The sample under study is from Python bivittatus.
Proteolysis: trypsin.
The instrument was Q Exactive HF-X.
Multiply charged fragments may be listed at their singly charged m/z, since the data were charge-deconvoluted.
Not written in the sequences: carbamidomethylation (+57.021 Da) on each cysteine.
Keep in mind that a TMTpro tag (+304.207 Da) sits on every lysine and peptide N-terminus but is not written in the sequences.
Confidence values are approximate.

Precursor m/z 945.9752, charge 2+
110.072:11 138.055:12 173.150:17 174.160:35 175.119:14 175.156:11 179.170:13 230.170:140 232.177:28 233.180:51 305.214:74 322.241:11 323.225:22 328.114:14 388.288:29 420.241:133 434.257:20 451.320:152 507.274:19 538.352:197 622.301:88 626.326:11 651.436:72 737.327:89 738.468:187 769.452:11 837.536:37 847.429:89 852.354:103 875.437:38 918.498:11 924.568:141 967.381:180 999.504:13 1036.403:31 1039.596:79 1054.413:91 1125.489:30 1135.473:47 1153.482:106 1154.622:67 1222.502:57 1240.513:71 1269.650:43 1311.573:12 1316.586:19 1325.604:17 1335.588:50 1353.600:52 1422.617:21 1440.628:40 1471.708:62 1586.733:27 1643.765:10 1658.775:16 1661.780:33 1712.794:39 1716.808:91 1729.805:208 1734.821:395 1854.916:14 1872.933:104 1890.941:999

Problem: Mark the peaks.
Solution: 451.320 = y1; 538.352 = y2; 651.436 = y3; 738.468 = y4; 837.536 = y5; 924.568 = y6; 1039.596 = y7; 1154.622 = y8; 1269.650 = y9; 1471.708 = y11; 420.241 = b1; 507.274 = b2; 622.301 = b3; 737.327 = b4; 852.354 = b5; 967.381 = b6; 1054.413 = b7; 1153.482 = b8; 1240.513 = b9; 1353.600 = b10; 1440.628 = b11; 626.326 = y9-H2O 2+; 1036.403 = b7-H2O; 1135.473 = b8-H2O; 1222.502 = b9-H2O; 1335.588 = b10-H2O; 1422.617 = b11-H2O; 1125.489 = a8; 1325.604 = a10; 1890.941 = prec; 305.214 = whole tag

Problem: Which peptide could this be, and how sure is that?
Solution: DSDDDDSVSLSK, probability 0.99

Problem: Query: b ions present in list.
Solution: b1, b2, b3, b4, b5, b6, b7, b8, b9, b10 and b11.

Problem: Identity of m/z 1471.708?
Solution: m/z 1471.708 is labelled y11, which refers to the last 11 residues (SDDDDSVSLSK), charge 1+.

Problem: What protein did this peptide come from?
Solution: Mitochondrial fission regulator (MTFR1L, A0A9F2RE10), residues 218 to 229.